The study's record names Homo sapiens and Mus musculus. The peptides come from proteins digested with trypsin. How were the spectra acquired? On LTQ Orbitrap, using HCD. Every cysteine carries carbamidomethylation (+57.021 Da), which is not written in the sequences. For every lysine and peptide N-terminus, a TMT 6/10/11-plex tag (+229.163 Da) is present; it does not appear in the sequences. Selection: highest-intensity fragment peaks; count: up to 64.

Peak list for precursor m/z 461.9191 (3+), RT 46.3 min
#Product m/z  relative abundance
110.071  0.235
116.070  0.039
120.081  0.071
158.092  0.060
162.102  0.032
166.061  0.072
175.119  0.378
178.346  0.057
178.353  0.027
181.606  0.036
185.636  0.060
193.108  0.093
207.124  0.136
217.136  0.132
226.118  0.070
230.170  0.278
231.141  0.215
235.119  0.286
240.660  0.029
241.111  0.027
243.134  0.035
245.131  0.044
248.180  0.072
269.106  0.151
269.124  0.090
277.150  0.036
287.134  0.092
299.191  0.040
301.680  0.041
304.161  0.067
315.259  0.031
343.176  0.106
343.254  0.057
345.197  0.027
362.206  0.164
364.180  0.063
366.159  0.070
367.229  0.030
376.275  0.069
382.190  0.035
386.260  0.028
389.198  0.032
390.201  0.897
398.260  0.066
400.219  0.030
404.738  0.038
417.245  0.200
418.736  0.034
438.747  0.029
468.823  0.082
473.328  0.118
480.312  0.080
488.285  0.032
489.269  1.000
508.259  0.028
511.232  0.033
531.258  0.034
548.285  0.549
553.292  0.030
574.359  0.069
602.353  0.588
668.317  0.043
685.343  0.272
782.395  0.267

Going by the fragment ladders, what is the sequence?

Given a precursor m/z of 461.9191 and a charge of 3+, the neutral mass equals 1382.735 Da.

From the C-terminus, the y series, with water plus one proton (19.018) as its origin:
y1 175.119: +156.101 = R
y2 304.161: +129.042 = E
y3 417.245: +113.084 = L/I
y4 548.285: +131.040 = M
y5 685.343: +137.058 = H
y6 782.395: +97.052 = P
Intact peptide (MH+) less the final y ion: 601.35 = residues not identified by this step

The b ladder begins at 1.007 (a proton) and is read from the N-terminus:
b1 390.201: +389.194 = C(+57.02) with the terminal +229.16
b2 489.269: +99.068 = V
b3 602.353: +113.084 = L/I

Calculated mass 1382.737 Da; matched peptide CVLPHMIER. The ladders do not distinguish L from I.

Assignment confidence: 0.99
Identified fragments: {"y1": 175.119, "y2": 304.161, "y3": 417.245, "y4": 548.285, "y5": 685.343, "y5++": 343.176, "y6": 782.395, "b1": 390.201, "b2": 489.269, "b3": 602.353, "b5++": 418.736, "y1-NH3": 158.092, "y2-NH3": 287.134, "y3-NH3": 400.219, "y4-NH3": 531.258, "y5-NH3": 668.317, "a1": 362.206, "a3": 574.359, "internal PH-CO": 207.124, "internal MI-CO": 217.136, "internal PH": 235.119, "internal HM-CO": 241.111, "internal IE": 243.134, "internal MI": 245.131, "internal HM": 269.106, "internal PHM": 366.159, "internal HMI": 382.190, "internal HMIE": 511.232, "H immonium": 110.071, "tag ion": 230.170}